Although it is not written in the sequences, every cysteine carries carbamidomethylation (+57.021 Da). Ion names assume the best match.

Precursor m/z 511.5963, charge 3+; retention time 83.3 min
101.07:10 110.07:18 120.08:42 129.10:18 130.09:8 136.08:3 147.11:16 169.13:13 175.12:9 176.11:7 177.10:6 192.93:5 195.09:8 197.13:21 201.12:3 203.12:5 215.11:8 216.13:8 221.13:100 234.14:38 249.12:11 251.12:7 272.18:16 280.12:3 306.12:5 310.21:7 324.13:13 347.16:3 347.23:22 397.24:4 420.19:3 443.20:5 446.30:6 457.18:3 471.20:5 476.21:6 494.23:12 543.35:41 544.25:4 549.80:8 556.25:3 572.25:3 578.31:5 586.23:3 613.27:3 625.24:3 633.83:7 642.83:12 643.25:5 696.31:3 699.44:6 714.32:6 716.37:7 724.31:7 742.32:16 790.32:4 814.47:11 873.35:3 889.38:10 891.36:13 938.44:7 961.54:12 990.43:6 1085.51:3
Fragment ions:
y1	147.11
y2	234.14
y3	347.23
y4	446.30
y5	543.35
y5(2+)	272.18
y7	699.44
y8	814.47
y9	961.54
y10(2+)	549.80
y11(2+)	578.31
y12(2+)	642.83
y13(2+)	716.37
b2	249.12
b5	572.25
b8	891.36
b9	990.43
b10(2+)	544.25
y1-18	129.10
y1-17	130.09
y2-18	216.13
y12-18(2+)	633.83
b8-18	873.35
a2	221.13
int VP-28	169.13
int GH	195.09
int VP	197.13
int IS	201.12
int EGH-18	306.12
int PVI	310.21
int EGH	324.13
int PVIS	397.24
int GHFD	457.18
int FEGH	471.20
Imm-H	110.07
Imm-F	120.08
Matches:
1) TFEGHFDGVPVISK [firm]
Molecular formula: C71H105N17O21
Theoretical neutral mass: 1531.7671 Da
Precursor mass error: -0.0 ppm
Explained intensity: 76%
Organism: Homo sapiens

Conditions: The sample material stems from Homo sapiens. The sample: extract: depleted plasma, basic reversed-phase peptide fraction; fraction: 1. MS2 fragmentation method: HCD.